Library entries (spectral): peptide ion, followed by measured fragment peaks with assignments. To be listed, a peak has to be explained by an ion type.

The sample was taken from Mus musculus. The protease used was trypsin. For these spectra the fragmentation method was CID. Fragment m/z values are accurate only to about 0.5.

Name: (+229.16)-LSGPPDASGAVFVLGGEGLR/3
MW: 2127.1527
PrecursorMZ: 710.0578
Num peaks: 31
288.29 39 y(2)+
343.33 27 b(1)+
345.27 112 y(3)+
474.33 85 y(4)+
506.35 35 b(9)++
513.29 20 y(5)-H2O+
531.32 301 y(5)+
532.51 43 y(5)+ M+1
541.94 203 b(10)++
570.28 42 y(6)-H2O+
588.30 716 y(6)+
589.34 76 y(6)+ M+1
591.45 364 b(11)++
664.92 384 b(12)++
701.53 158 y(7)+
704.13 82 prec-H2O+++
714.46 438 b(13)++
771.06 999 b(14)++
799.73 612 b(15)++
828.10 130 b(16)++
867.37 41 b(7)+
892.43 84 b(17)++
921.14 172 b(18)++
947.46 129 y(9)+
948.53 25 y(9)+ M+1
977.72 285 b(19)++
1046.64 14 y(10)+
1082.55 40 b(10)+
1181.67 55 b(11)+
1182.70 20 b(11)+ M+1
1427.84 21 b(13)+
Certainty: 99%

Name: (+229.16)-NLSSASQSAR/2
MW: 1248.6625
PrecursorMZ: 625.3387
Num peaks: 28
228.95 19 y(2)-NH3+
316.10 90 a(1)+
333.11 37 y(3)+
344.09 249 b(1)+
429.16 93 a(2)+
457.19 220 b(2)+
531.08 19 y(5)-NH3+
544.16 150 b(3)+
548.07 67 y(5)+
601.09 56 y(6)-H2O+
603.32 24 a(4)+
613.22 25 b(4)-H2O+
616.42 999 prec-H2O++
619.09 33 y(6)+
631.14 73 b(4)+
684.16 19 b(5)-H2O+
702.25 161 b(5)+
706.11 103 y(7)+
771.09 25 b(6)-H2O+
789.18 79 b(6)+
793.09 350 y(8)+
794.11 43 y(8)+ M+1
899.32 52 b(7)-H2O+
906.33 268 y(9)+
917.41 181 b(7)+
1004.29 97 b(8)+
1075.32 140 b(9)+
1076.31 23 b(9)+ M+1
Certainty: 99%

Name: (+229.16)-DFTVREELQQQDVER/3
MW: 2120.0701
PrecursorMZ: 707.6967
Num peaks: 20
345.12 49 b(1)+
403.18 236 y(3)+
404.23 31 y(3)+ M+1
518.16 27 y(4)+
593.23 27 b(3)+
610.50 67 b(8)++
646.25 34 y(5)+
664.22 91 a(4)+
692.21 39 b(4)+
702.04 182 prec-H2O+++
738.59 90 b(10)++
774.41 30 y(6)+
802.57 77 b(11)++
860.19 999 b(12)++
889.24 183 y(14)++
902.30 56 y(7)+
909.73 127 b(13)++
974.36 339 b(14)++
1015.39 46 y(8)+
1016.40 23 y(8)+ M+1
Certainty: 99%